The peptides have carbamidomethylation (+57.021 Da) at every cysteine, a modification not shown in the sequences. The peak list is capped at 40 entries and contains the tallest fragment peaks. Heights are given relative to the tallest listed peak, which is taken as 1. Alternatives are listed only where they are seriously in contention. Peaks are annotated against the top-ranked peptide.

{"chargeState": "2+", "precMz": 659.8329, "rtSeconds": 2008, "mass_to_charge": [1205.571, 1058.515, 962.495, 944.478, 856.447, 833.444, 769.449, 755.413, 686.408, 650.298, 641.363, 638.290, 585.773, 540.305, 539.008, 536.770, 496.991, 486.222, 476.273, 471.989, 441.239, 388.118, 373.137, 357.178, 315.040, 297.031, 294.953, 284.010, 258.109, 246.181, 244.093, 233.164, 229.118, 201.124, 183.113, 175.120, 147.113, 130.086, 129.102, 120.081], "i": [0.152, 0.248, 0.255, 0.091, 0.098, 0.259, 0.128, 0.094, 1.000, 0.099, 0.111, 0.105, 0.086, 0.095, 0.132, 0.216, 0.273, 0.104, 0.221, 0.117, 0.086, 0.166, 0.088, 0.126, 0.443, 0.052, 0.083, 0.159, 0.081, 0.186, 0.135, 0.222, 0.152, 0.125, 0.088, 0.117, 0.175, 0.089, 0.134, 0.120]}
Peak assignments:
147.11: y1+ +K
246.18: y2+ +V
476.27: y4+ +TE
686.41: y6+ +PL
833.44: y7+ +M(ox)
962.50: y8+ +E
1205.57: y10+ +DQ
229.12: b2+ +LD
357.18: b3+ +Q
486.22: b4+ +E
129.10: y1-H2O+
130.09: y1-NH3+
769.45: y7-CH4SO+
944.48: y8-H2O+
536.77: y9-H2O++
201.12: a2+
244.09: int DQ
258.11: int QE
373.14: int DQE
540.31: int PLTEV
Likeliest peptide: LDQEM(ox)PLTEVK
ID confidence: almost certain, 99%
Also possible: nothing close
Mods: oxidation on M5
Formula: C56H95N13O21S
Mass error: +2.0 ppm
Cleavages seen: 8 of 10
Measured neutral mass: 1317.651 Da
Stretches of unproven order: P6-L7, T8-E9

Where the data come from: Taxon: Homo sapiens. Cleaved with trypsin. The experiment used HCD for fragmentation.